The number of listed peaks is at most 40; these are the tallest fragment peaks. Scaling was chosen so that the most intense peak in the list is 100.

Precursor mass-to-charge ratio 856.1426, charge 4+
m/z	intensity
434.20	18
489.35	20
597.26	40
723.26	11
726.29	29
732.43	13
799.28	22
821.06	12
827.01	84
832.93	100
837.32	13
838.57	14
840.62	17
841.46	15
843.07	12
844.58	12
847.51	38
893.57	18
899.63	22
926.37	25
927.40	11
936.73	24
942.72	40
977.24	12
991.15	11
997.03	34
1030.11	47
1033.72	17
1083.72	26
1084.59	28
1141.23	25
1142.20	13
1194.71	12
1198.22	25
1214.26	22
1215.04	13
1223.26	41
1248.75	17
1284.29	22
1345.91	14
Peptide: [TMT6plex]-VGQSMNMGSDFDVFAHITNNTAEEYVC[Carbamidomethyl]R (prob. 0.90)
Calculated mass: 3420.5376 Da; Mass error: +1.1 ppm; Share of listed intensity explained: 38%; Backbone bonds with an ion: 12 of 27; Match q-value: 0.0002; Protein: Protein-glutamine gamma-glutamyltransferase 2 (TGM2, P21980); Protein positions: 479-506; Precursor neutral mass: 3420.541 Da; Order not shown by the fragments: V1-M5, N6-M7, S9-H16, T18-N19, V26-R28
Fragment ions: y3 = 434.20 | b7++ = 489.35 | y4 = 597.26 | y5 = 726.29 | b5 = 732.43 | y6-H2O = 837.32 | b15-H2O++ = 899.63 | y7 = 926.37 | y7 M+1 = 927.40 | b16++ = 977.24 | b17++ = 1033.72 | b19++ = 1141.23 | y20++ = 1194.71 | b20++ = 1198.22 | y21++ = 1223.26 | b21++ = 1248.75 | b22++ = 1284.29 | y23++ = 1345.91

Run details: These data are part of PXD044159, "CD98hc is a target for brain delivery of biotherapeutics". The material is from Homo sapiens. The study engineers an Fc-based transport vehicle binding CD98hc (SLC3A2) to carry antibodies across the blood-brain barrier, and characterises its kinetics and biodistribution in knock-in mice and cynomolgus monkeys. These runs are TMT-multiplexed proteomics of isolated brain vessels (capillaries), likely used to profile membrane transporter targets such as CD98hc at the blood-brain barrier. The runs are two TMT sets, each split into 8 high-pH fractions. Cleavage enzyme: trypsin. Spectra were acquired by CID fragmentation; the instrument was Orbitrap Fusion. Fragment masses are of low resolution, good to about 0.5 m/z.